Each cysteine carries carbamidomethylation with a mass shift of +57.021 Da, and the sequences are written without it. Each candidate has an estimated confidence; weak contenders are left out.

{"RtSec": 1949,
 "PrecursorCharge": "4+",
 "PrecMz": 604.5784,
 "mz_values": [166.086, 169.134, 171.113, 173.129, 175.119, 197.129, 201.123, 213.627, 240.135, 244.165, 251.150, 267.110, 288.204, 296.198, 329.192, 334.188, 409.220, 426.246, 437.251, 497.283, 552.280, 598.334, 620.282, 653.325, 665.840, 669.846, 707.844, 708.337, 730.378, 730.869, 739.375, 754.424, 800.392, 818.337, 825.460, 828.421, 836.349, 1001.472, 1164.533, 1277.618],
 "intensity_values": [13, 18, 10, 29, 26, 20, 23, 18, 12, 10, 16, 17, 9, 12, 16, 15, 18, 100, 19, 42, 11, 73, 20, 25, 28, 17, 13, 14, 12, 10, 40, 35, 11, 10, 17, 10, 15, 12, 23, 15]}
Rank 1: EHNTGPEAKPVVAFIAGVTAPPGR (very likely, 90%)
Mods: none; Formula: C108H171N31O32; Monoisotopic mass: 2414.2706 Da; Bond coverage: 11 of 23; Source protein: Succinate--CoA ligase [ADP/GDP-forming] subunit alpha, mitochondrial (M513_07606, A0A085M2W0); Species: Trichuris suis; Order taken from the database: E1-H2, N3-A8, K9-A13, G17-V18, P22-G23
Identified fragments: 175.119 y1 | 329.192 y3 | 426.246 y4 | 213.627 y4²⁺ | 497.283 y5 | 598.334 y6 | 754.424 y8 | 825.460 y9 | 267.110 b2 | 836.349 b8 | 665.840 b13²⁺ | 739.375 b14²⁺ | 409.220 y4-NH3 | 818.337 b8-H2O | 730.378 b14-H2O²⁺ | 730.869 b14-NH3²⁺ | 169.134 internal PV-CO | 171.113 internal VA | 173.129 internal VT-CO | 197.129 internal PV | 201.123 internal VT | 296.198 internal PVV

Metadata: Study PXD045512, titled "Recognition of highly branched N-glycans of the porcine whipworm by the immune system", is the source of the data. The sample derives from Trichuris suis. SDS-PAGE band excised, reduced, alkylated, in-gel trypsin digestion; nano-LC on Acclaim PepMap C18 (25 cm) with acetonitrile/formic acid gradient; Q Exactive HF Orbitrap, positive mode, top-10 HCD data-dependent acquisition. Cleavage enzyme: trypsin.